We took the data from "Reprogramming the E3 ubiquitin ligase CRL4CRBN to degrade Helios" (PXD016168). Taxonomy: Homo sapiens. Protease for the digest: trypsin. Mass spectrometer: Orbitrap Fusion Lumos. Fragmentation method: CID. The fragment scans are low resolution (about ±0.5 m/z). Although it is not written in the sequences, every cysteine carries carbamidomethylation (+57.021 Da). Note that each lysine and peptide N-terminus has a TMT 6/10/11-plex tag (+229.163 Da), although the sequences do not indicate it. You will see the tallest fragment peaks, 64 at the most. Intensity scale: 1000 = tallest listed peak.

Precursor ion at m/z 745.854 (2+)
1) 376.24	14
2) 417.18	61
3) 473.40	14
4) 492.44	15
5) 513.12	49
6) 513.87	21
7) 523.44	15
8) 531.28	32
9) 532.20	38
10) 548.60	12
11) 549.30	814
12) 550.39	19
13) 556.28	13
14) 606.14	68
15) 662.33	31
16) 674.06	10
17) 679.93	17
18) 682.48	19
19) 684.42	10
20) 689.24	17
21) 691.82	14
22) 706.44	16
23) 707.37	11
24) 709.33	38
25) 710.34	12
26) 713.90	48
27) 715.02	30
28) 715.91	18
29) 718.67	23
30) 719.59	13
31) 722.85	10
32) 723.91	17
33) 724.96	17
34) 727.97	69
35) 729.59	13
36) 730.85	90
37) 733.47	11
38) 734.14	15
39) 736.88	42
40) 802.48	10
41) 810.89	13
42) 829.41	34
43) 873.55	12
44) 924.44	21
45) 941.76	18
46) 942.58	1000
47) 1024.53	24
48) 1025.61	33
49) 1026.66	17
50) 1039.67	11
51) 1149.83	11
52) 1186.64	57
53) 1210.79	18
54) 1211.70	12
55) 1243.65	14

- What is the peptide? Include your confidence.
  YYGESLPFGDN (prob. 99%)

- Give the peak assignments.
  549.30 = y5; 662.33 = y6; 829.41 = b5; 942.58 = b6; 1186.64 = b8; 531.28 = y5-H2O; 532.20 = y5-NH3; 924.44 = b6-H2O; 736.88 = parent-H2O++; 550.39 = y5 13C